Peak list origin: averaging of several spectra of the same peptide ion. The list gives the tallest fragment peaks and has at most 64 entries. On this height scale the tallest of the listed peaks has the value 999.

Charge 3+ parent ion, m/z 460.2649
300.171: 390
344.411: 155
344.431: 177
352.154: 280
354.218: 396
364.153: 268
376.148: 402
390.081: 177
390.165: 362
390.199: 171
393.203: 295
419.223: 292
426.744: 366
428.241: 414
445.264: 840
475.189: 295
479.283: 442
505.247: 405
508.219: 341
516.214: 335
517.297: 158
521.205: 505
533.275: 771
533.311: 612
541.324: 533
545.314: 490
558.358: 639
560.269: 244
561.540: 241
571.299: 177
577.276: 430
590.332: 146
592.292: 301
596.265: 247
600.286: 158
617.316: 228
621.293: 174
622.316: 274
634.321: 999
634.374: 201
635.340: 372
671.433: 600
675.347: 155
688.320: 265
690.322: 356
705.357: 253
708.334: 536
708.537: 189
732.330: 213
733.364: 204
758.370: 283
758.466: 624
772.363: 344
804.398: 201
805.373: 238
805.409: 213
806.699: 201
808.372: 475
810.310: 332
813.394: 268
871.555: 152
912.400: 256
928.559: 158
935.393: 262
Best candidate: AQNHGISIIGQLK, firm, 99%
PTMs: none
Molecular formula: C60H103N19O18
Monoisotopic mass: 1377.7728 Da
Intensity explained: 31%
Residues the ladder does not order: A1-Q2, G10-Q11, L12-K13
Ion assignments:
mz,ion
428.241,y4-NH3
445.264,y4
508.219,b5
533.311,y10^2+
541.324,y5-NH3
558.358,y5
560.269,b11^2+
590.332,y11^2+
621.293,b6
671.433,y6
690.322,b7-H2O
708.334,b7
758.466,y7
804.398,b8-NH3
871.555,y8
928.559,y9

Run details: Sample source (organism): Zea mays. These are CID spectra.